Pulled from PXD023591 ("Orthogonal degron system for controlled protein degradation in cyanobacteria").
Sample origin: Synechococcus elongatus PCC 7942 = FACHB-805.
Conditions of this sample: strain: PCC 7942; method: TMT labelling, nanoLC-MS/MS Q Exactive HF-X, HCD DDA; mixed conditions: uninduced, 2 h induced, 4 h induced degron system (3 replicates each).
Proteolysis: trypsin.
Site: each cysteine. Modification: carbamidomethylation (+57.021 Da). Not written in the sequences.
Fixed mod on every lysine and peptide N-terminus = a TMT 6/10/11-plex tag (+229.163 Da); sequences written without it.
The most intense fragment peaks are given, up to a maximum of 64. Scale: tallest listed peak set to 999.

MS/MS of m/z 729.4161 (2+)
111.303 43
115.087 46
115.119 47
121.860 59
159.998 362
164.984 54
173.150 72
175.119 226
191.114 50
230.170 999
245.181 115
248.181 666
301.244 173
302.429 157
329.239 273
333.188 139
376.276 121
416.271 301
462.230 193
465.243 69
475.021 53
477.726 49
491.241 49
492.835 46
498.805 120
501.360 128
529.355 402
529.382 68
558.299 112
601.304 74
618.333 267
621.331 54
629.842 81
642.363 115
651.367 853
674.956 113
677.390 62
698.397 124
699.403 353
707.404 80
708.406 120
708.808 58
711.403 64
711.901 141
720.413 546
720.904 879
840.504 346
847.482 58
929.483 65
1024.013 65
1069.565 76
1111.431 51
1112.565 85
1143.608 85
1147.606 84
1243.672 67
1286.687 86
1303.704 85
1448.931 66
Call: VSLPVDRETGR 99%
Elemental formula: C59[13C]4H109N18[15N]O20; Precursor error: -1.7 ppm; Residues whose order the peaks leave open: P4-D6, T9-G10
Peak identities: [(175.119, "y1"), (230.170, "cleaved tag"), (301.244, "a1"), (329.239, "b1"), (333.188, "y3"), (416.271, "b2"), (462.230, "y4"), (465.243, "y8^2"), (498.805, "b7^2"), (501.360, "a3"), (529.355, "b3"), (601.304, "y5-17"), (618.333, "y5"), (642.363, "b10^2"), (720.413, "prec-18^2"), (720.904, "prec-17^2"), (840.504, "b6"), (929.483, "y8"), (1112.565, "y10-17")]